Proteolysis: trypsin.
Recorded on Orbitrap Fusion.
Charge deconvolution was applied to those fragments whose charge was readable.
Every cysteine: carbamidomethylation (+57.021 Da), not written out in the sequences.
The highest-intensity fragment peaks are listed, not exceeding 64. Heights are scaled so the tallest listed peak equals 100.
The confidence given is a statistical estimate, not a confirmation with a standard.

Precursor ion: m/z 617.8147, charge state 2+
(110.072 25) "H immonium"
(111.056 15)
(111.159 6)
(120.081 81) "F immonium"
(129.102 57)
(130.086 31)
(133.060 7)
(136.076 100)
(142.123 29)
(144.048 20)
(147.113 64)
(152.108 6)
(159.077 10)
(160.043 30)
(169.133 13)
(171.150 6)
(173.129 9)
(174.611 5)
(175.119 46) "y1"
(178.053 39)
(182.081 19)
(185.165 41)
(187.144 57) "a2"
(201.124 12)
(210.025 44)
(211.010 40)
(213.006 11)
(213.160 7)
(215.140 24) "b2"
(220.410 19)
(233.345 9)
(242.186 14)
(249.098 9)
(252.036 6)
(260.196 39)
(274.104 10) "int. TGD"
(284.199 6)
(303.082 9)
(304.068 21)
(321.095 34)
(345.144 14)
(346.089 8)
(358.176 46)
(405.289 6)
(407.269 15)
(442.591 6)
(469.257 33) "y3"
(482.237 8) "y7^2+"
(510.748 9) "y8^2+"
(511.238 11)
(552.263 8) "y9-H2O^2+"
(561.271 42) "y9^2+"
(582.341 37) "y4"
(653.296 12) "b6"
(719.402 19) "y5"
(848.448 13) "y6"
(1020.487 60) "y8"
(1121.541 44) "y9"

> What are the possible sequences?
1. ITGDEHLFFR, probability 0.99

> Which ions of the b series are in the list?
b2 and b6.

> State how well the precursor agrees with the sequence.
The theoretical value, m/z 617.8144, yields a relative error of +0.5 ppm.

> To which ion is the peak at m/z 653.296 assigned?
Peak at m/z 653.296, assigned b6: the first 6 residues (ITGDEH), charge 1+.

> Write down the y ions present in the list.
y1, y3, y4, y5, y6, y7, y8 and y9.